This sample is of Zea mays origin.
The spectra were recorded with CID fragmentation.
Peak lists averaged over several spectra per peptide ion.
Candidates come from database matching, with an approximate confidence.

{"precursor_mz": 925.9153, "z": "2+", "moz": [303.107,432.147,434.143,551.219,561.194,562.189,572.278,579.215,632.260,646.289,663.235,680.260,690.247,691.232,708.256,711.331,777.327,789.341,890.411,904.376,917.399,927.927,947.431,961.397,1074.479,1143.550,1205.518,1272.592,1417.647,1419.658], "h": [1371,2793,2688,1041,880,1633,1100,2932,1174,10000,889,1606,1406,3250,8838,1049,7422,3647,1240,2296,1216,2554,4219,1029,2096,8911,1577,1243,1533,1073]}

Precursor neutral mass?
The calculation (m/z − 1.00728) × 2 returns 1849.816 Da.

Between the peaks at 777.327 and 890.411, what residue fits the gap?
The gap amounts to 113.084; the matching residue is leucine or isoleucine (L/I) at residue mass 113.084.

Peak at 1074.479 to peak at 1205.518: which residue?
The separation is 131.039, consistent with methionine (M) at residue mass 131.040.

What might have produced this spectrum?
- NGMEFEPVGIMPGGEMR, confident

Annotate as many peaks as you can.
{"646.289": "y6", "1143.550": "y11", "708.256": "b6", "777.327": "y7", "947.431": "y9", "691.232": "b6-NH3", "579.215": "b5", "432.147": "b4", "904.376": "b8", "1074.479": "b10", "562.189": "b5-NH3", "680.260": "a6", "1205.518": "b11", "690.247": "b6-H2O", "303.107": "b3", "1272.592": "y12", "890.411": "y8", "572.278": "y11++", "1419.658": "y13", "551.219": "a5", "961.397": "b9"}

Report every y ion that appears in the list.
y6, y7, y8, y9, y11, y12 and y13.

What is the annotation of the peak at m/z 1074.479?
You are looking at b10 at m/z 1074.479, which corresponds to the first 10 residues (NGMEFEPVGI), charge 1+.